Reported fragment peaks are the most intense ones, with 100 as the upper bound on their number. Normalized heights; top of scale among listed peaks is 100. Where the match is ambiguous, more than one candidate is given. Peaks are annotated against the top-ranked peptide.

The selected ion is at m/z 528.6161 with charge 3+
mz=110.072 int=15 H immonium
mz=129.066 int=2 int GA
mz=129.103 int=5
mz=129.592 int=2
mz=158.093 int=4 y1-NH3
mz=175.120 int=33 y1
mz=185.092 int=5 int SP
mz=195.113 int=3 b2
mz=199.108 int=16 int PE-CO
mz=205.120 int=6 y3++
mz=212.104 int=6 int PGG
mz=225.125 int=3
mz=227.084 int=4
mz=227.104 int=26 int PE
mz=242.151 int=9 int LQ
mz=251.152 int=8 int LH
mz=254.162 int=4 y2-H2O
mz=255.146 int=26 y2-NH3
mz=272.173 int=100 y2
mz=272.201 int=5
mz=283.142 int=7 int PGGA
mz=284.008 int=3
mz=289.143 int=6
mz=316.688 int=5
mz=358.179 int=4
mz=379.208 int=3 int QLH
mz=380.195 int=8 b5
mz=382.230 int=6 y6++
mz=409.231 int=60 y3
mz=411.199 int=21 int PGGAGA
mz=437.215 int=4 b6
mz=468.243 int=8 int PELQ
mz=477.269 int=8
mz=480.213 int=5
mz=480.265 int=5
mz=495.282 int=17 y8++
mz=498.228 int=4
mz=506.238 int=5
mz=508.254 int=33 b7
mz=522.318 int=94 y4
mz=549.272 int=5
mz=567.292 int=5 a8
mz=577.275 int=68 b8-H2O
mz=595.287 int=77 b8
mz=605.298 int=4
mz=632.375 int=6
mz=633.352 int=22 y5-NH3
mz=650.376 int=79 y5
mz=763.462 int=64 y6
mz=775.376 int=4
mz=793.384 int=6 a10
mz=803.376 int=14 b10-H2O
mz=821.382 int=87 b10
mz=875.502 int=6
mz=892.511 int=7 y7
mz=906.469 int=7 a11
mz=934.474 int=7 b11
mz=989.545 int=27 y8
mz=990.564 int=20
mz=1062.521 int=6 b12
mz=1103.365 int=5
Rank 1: PPGGAGASPELQLHPR
Posterior probability: 99%
Modified residues: none
Formula: C69H110N22O21
Calculated mass: 1582.8216 Da
Mass error: +3.1 ppm
Matched intensity: 90%
Bonds covered: 12 of 15
Source protein: Neuropeptide B (NPB, Q8NG41)
Location: 64-79
Order taken from the database: G3-A5

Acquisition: The sample was prepared from Homo sapiens. Fragmentation was done with HCD.